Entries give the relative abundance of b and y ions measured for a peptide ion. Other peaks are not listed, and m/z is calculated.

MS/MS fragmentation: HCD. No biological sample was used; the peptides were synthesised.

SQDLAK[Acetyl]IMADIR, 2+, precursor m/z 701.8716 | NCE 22
[718.392, 1.00] y6, [605.308, 0.98] y5, [959.534, 0.94] y8, [888.497, 0.89] y7, [1187.645, 0.75] y10,
[685.352, 0.54] b6, [474.267, 0.53] y4, [331.125, 0.48] b3, [798.436, 0.48] b7, [216.098, 0.46] b2,
[288.203, 0.40] y2, [444.209, 0.38] b4, [515.246, 0.36] b5, [403.230, 0.33] y3, [1072.618, 0.29] y9,
[929.476, 0.27] b8, [175.119, 0.24] y1, [1115.540, 0.24] b10, [1000.513, 0.23] b9, [1228.624, 0.14] b11,
[594.326, 0.13] y10^2+, [658.356, 0.06] y11^2+, [536.813, 0.04] y9^2+

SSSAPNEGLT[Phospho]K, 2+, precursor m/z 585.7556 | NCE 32
[838.371, 1.00] y7, [909.408, 0.80] y8, [419.689, 0.38] y7^2+, [147.113, 0.25] y1, [175.071, 0.25] b2,
[996.440, 0.23] y9, [262.103, 0.12] b3, [498.232, 0.10] y4, [455.208, 0.04] y8^2+, [328.127, 0.03] y2,
[333.140, 0.03] b4, [627.275, 0.02] y5

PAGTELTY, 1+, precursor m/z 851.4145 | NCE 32
[456.209, 1.00] b5, [327.166, 0.51] b4, [569.293, 0.46] b6, [226.119, 0.41] b3, [169.097, 0.29] b2,
[670.341, 0.21] b7, [283.129, 0.17] y2, [182.081, 0.04] y1, [396.213, 0.04] y3

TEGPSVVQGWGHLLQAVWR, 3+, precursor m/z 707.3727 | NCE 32
[945.510, 1.00] y17^2+, [775.423, 0.97] y13^2+, [868.473, 0.42] y15^2+, [661.859, 0.39] y11^2+, [231.098, 0.35] b2,
[772.446, 0.34] y6, [917.000, 0.30] y16^2+, [1322.712, 0.27] y11, [824.957, 0.25] y14^2+, [1079.611, 0.25] y9,
[885.531, 0.23] y7, [725.889, 0.22] y12^2+, [659.362, 0.21] y5, [531.304, 0.15] y4, [288.119, 0.12] b3,
[361.198, 0.12] y2, [175.119, 0.11] y1, [511.798, 0.11] y8^2+, [1022.589, 0.11] y8, [1450.770, 0.11] y12,
[1265.690, 0.10] y10, [1549.839, 0.08] y13, [266.156, 0.07] y4^2+, [460.267, 0.07] y3, [540.309, 0.07] y9^2+,
[633.349, 0.03] y10^2+

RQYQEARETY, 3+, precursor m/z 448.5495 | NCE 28
[448.230, 1.00] b3, [768.352, 0.68] y6, [581.784, 0.59] b9^2+, [639.310, 0.49] y5, [285.167, 0.45] b2,
[182.081, 0.33] y1, [568.273, 0.29] y4, [576.289, 0.23] b4, [531.260, 0.19] b8^2+, [705.331, 0.10] b5,
[288.648, 0.06] b4^2+, [283.129, 0.04] y2, [466.738, 0.04] b7^2+, [896.411, 0.04] y7, [353.169, 0.02] b5^2+,
[224.619, 0.01] b3^2+

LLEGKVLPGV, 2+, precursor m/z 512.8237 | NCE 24
[798.472, 1.00] y8, [227.175, 0.50] b2, [272.160, 0.41] y3, [753.487, 0.37] b7, [669.429, 0.22] y7,
[911.556, 0.11] y9, [456.282, 0.08] y9^2+, [356.218, 0.06] b3, [640.403, 0.06] b6, [907.561, 0.06] b9,
[175.108, 0.05] y2, [850.540, 0.05] b8, [425.773, 0.04] b8^2+, [454.284, 0.04] b9^2+, [118.086, 0.03] y1,
[385.245, 0.03] y4, [399.740, 0.02] y8^2+, [541.334, 0.01] b5, [612.408, 0.01] y6

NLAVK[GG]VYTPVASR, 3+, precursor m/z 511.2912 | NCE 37
[529.309, 1.00] y5, [793.420, 0.40] y7, [228.134, 0.28] b2, [892.489, 0.27] y8, [630.357, 0.23] y6,
[333.188, 0.22] y3, [432.257, 0.19] y4, [299.171, 0.18] b3, [265.158, 0.17] y5^2+, [175.119, 0.12] y1,
[739.446, 0.05] b6, [398.240, 0.04] b4, [1134.627, 0.04] y9, [262.151, 0.03] y2, [567.817, 0.02] y9^2+,
[315.682, 0.01] y6^2+, [502.282, 0.01] b8^2+

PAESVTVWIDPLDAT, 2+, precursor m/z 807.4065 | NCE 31
[516.266, 1.00] y5, [298.140, 0.67] b3, [1098.547, 0.47] b10, [585.288, 0.45] b6, [684.356, 0.45] b7,
[385.172, 0.44] b4, [484.240, 0.36] b5, [631.293, 0.34] y6, [870.436, 0.34] b8, [120.066, 0.30] y1,
[930.457, 0.21] y8, [983.520, 0.21] b9, [191.103, 0.15] y2, [169.097, 0.14] b2

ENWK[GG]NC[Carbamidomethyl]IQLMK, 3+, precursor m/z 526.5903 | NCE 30
[519.296, 1.00] y4, [632.380, 0.63] y5, [147.113, 0.62] y1, [278.153, 0.55] y2, [792.411, 0.45] y6,
[391.237, 0.44] y3, [906.454, 0.41] y7, [667.839, 0.32] y9^2+, [574.799, 0.16] y8^2+, [244.093, 0.15] b2,
[453.730, 0.09] y7^2+, [396.709, 0.08] y6^2+, [316.694, 0.06] y5^2+, [786.353, 0.06] b5, [393.680, 0.05] b5^2+

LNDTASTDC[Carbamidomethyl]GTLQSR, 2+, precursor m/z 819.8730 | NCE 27
[1124.500, 1.00] y10, [1037.468, 0.50] y9, [1195.537, 0.40] y11, [936.420, 0.37] y8, [1411.612, 0.32] y13,
[1296.585, 0.31] y12, [821.393, 0.24] y7, [343.161, 0.18] b3, [228.134, 0.17] b2, [390.210, 0.14] y3,
[444.209, 0.13] b4, [175.119, 0.11] y1, [503.294, 0.11] y4, [262.151, 0.10] y2, [515.246, 0.10] b5,
[604.341, 0.09] y5, [661.363, 0.09] y6

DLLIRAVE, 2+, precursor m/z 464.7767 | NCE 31
[700.435, 1.00] y6, [587.351, 0.65] y5, [229.118, 0.27] b2, [474.267, 0.20] y4, [148.060, 0.14] y1,
[682.425, 0.11] b6, [781.493, 0.09] b7, [611.388, 0.06] b5, [342.202, 0.05] b3

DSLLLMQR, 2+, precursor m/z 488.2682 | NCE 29
[547.302, 1.00] y4, [660.386, 0.71] y5, [434.218, 0.50] y3, [316.150, 0.32] b3, [773.470, 0.16] y6,
[203.066, 0.13] b2, [429.234, 0.13] b4, [175.119, 0.07] y1, [303.178, 0.06] y2

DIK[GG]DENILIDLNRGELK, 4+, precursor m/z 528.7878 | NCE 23
[529.304, 1.00] y9^2+, [585.846, 0.90] y10^2+, [628.678, 0.41] y15^3+, [829.369, 0.16] b6, [472.762, 0.14] y8^2+,
[642.388, 0.10] y11^2+, [942.453, 0.09] b7, [229.118, 0.08] b2, [390.900, 0.05] y10^3+, [471.730, 0.05] b7^2+,
[699.409, 0.05] y12^2+, [260.197, 0.04] y2, [415.188, 0.03] b6^2+, [415.248, 0.03] y7^2+, [471.256, 0.03] b3,
[715.326, 0.03] b5, [353.205, 0.02] y9^3+, [428.594, 0.02] y11^3+, [528.272, 0.02] b8^2+, [147.113, 0.01] y1